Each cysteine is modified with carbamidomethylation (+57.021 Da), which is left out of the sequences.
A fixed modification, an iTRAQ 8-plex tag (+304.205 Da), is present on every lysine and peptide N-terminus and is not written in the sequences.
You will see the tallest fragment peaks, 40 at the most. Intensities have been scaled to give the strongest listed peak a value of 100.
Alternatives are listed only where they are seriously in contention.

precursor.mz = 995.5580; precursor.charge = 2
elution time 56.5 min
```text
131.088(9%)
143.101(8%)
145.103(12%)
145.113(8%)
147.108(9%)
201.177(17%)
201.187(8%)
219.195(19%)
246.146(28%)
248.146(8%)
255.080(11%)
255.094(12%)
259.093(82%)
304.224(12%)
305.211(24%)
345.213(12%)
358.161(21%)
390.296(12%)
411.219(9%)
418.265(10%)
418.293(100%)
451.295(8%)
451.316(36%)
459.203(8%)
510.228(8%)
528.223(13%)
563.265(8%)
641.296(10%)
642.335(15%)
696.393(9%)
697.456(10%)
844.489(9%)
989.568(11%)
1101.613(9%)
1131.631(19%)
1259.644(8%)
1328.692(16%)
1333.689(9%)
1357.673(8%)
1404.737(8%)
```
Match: LPAASDAALASLMWIR - 90%
Chemical formula: C83[13C]7H148N23[15N]O24S; Theoretical neutral mass: 1989.1024 Da; Mass error: -0.5 ppm; Explained intensity: 28%; Bonds covered: 5 of 15; Order taken from the database: P2-A3, S5-D6, L9-R16
Interpreted peaks: 305.211 -> whole tag, 390.296 -> a1, 418.293 -> b1, 989.568 -> y8, 1131.631 -> y10, 1333.689 -> y12, 1404.737 -> y13

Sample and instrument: Sample species: Arachis hypogaea. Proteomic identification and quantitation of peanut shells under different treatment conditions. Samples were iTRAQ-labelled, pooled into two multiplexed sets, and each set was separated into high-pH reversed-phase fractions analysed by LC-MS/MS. Experimental condition: run type: fraction series; material: shell; extract: high-pH reversed-phase peptide fraction; itraq channels: mixed treatment conditions. Proteins were digested with trypsin. Analysis was carried out on TripleTOF 5600.